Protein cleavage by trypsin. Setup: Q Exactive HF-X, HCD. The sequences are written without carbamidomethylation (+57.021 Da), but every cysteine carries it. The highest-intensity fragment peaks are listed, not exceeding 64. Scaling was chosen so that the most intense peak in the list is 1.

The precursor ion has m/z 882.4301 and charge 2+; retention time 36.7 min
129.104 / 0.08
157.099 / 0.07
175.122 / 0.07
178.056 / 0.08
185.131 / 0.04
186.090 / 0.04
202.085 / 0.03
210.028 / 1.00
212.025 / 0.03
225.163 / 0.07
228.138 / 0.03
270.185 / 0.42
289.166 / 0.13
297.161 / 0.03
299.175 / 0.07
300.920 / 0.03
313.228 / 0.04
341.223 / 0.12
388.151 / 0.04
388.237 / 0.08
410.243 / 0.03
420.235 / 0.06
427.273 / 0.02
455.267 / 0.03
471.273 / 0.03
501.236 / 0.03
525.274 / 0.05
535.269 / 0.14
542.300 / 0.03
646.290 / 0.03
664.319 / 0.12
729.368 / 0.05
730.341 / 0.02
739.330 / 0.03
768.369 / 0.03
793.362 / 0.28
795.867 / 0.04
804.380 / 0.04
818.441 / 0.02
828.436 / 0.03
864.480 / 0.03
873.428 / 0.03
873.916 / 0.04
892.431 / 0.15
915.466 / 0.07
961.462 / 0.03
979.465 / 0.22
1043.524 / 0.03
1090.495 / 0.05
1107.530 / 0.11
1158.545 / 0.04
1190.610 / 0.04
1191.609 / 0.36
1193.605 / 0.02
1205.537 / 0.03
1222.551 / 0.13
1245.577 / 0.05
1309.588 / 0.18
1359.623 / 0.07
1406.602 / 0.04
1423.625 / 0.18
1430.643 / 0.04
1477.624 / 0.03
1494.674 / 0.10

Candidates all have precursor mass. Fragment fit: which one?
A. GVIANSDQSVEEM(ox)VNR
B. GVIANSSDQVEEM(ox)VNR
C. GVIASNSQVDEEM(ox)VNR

Choice A (GVIANSDQSVEEM(ox)VNR). Matched b and y ion counts: 19 for A, 17 for B and 14 for C.

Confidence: almost certain
Peak annotations:
- 129.10: a2
- 157.10: b2
- 175.12: y1
- 185.13: IA internal
- 186.09: AN internal
- 202.09: NS internal
- 270.19: b3
- 289.17: y2
- 299.18: IAN internal
- 313.23: a4
- 341.22: b4
- 388.15: ANSD internal
- 388.24: y3
- 427.27: a5
- 455.27: b5
- 471.27: y4-CH4SO
- 525.27: b6-NH3
- 535.27: y4
- 542.30: b6
- 646.29: y11-H2O++
- 664.32: y5
- 729.37: y6-CH4SO
- 739.33: y13-NH3++
- 768.37: b8-NH3
- 793.36: y6
- 795.87: y14-NH3++
- 804.38: y14++
- 828.44: y7-CH4SO
- 873.43: parent-H2O++
- 873.92: parent-NH3++
- 892.43: y7
- 915.47: y8-CH4SO
- 961.46: y8-H2O
- 979.47: y8
- 1043.52: y9-CH4SO
- 1090.50: y9-NH3
- 1107.53: y9
- 1205.54: y10-NH3
- 1222.55: y10
- 1309.59: y11
- 1406.60: y12-NH3
- 1423.63: y12
- 1494.67: y13